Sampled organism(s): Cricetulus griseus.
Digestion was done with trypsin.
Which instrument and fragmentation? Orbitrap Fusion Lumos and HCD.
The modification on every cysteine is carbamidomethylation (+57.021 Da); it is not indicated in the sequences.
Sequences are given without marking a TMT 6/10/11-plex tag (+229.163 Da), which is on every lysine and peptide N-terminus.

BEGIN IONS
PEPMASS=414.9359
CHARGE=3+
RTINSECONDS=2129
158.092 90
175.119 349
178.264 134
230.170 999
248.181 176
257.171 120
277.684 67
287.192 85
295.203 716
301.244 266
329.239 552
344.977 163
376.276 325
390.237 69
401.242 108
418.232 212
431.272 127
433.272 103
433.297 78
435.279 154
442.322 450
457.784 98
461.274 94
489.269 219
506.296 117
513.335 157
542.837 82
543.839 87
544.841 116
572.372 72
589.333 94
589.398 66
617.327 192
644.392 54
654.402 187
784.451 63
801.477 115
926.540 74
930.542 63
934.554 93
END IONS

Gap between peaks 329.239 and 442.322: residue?
Subtraction gives 113.083, which matches the residue mass of leucine or isoleucine (L/I) (113.084).

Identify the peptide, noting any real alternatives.
VLPDGKR (fairly confident, 95%)

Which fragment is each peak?
230.17	cleaved tag
295.20	y3 2+
329.24	b1
442.32	b2
175.12	y1
301.24	a1
654.40	b4
801.48	y5
401.24	y5 2+
457.78	y6 2+
158.09	y1-NH3
572.37	y3-NH3
589.40	y3
784.45	y5-NH3

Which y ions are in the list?
y1, y3, y5 and y6.

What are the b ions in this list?
b1, b2 and b4.

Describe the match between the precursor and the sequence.
theoretical_mz=414.9360; error=-0.2 ppm.